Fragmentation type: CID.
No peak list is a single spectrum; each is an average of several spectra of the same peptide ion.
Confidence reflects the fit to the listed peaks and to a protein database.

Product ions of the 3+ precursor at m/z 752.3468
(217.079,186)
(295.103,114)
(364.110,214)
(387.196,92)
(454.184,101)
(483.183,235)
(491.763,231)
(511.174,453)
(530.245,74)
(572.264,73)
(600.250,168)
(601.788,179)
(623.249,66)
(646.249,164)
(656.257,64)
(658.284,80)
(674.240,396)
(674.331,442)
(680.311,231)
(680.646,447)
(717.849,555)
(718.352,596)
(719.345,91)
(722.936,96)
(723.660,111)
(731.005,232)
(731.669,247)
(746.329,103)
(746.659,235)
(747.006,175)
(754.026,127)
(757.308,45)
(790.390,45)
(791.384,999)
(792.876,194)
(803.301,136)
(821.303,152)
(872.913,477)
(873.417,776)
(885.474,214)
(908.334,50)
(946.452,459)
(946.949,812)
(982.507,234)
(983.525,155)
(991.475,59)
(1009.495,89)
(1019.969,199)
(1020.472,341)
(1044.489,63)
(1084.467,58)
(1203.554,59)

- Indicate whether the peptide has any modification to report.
  Yes. Present: oxidation on M3.

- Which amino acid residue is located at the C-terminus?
  R, arginine.

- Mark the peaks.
  217.079: b_2+, 295.103: M[+15.9949]F internal, 364.110: b_3+, 483.183: a_4+, 491.763: y_9++, 511.174: b_4+, 646.249: a_5+, 674.240: b_5+, 674.331: y_12++, 680.311: y_17+++, 680.646: y_17+++ isotope, 717.849: y_13++, 718.352: y_13++ isotope, 731.005: precursor-CH4SO+++, 746.329: precursor-H2O+++, 746.659: precursor-NH3+++, 747.006: precursor-NH3+++ isotope, 757.308: b_6-CH4SO+, 791.384: y_14++, 803.301: b_6-H2O+, 821.303: b_6+, 872.913: y_15++, 873.417: y_15++ isotope, 885.474: y_8+, 908.334: b_7+, 946.452: y_16++, 946.949: y_16++ isotope, 982.507: y_9+, 983.525: y_9+ isotope, 1019.969: y_17++, 1020.472: y_17++ isotope, 1084.467: y_18++

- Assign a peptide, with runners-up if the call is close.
  SEM[+15.9949]FYFSPMHPPLTEAAQR, 0.99